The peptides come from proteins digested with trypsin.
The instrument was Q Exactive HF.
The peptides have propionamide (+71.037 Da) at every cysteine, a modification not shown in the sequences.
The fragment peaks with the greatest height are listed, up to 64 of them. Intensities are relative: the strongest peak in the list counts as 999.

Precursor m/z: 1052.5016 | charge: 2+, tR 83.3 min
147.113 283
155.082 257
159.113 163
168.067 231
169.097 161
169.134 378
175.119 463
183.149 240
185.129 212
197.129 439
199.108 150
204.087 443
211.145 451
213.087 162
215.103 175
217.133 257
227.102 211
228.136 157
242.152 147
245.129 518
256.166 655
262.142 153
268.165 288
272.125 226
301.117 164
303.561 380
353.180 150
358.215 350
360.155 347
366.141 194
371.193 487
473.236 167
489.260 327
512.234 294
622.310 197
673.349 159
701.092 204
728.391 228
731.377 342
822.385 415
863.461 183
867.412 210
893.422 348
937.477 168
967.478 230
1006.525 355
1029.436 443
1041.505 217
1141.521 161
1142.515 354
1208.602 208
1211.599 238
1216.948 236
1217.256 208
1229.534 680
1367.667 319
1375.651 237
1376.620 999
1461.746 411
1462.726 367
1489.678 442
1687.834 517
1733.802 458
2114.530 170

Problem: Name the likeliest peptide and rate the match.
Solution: VGVDPFLFSIN[Deamidated]SWESYDK, highly likely, 90%

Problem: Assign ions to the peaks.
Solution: y1 (147.113), y2 (262.142), y4 (512.234), y8 (1029.436), y9 (1142.515), y10 (1229.534), y11 (1376.620), y12 (1489.678), y14 (1733.802), y14²⁺ (867.412), b3 (256.166), b4 (371.193), b7 (728.391), b4-H2O (353.180), int GVD (272.125), int PFL (358.215), int DPF (360.155)

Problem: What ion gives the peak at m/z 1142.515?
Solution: The ion y9 gives the peak at m/z 1142.515; it corresponds to the last 9 residues (INSWESYDK), charge 1+.

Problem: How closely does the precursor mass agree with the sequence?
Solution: Calculated m/z 1052.4991 implies an error of +2.4 ppm.

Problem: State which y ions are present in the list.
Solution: y1, y2, y4, y8, y9, y10, y11, y12 and y14.

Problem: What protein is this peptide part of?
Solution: Xaa-Pro aminopeptidase 2 (XPNPEP2, E1B735), residues 153 to 170.